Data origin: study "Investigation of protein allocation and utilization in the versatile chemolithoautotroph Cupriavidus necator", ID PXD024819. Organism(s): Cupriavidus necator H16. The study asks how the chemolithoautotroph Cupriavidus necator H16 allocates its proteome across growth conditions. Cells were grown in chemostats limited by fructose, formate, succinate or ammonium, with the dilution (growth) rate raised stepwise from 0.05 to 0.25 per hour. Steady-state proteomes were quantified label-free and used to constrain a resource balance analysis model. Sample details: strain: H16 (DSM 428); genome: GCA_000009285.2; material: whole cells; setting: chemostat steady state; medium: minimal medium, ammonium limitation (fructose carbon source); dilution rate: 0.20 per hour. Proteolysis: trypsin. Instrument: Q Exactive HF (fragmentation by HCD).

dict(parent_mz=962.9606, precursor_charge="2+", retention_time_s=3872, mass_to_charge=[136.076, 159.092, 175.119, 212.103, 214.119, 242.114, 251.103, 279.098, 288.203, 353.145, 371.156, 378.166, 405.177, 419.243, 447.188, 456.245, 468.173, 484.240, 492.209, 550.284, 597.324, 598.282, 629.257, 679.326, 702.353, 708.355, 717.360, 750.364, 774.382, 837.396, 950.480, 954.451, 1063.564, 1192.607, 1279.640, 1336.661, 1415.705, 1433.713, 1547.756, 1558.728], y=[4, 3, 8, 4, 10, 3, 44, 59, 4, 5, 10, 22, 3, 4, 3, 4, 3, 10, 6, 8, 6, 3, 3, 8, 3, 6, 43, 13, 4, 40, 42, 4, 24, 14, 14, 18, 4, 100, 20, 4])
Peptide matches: {"DYVNPGSEILSAEMMLR": "confident"}
Elemental formula: C82H133N21O28S2
Precursor error: -0.2 ppm
Matched intensity: 95%
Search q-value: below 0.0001
Protein: Isocitrate dehydrogenase [NADP] (icd1, Q0K790)
Location: 349-365
Measured neutral mass: 1923.907 Da
Stretches of unproven order: D1-Y2
Ions assigned: {"136.08": "Imm-Y", "175.12": "y1", "212.10": "int(NP)", "214.12": "int(VN)", "242.11": "int(PGS)", "251.10": "a2", "279.10": "b2", "288.20": "y2", "371.16": "int(PGSE)", "378.17": "b3", "419.24": "y3", "484.24": "int(PGSEI)", "492.21": "b4", "550.28": "y4", "597.32": "int(PGSEIL)", "629.26": "b6-NH3", "679.33": "y5", "708.36": "y13-H2O++", "717.36": "y13++", "750.36": "y6", "774.38": "y14++", "837.40": "y7", "950.48": "y8", "954.45": "prec-NH3++", "1063.56": "y9", "1192.61": "y10", "1279.64": "y11", "1336.66": "y12", "1415.71": "y13-H2O", "1433.71": "y13", "1547.76": "y14"}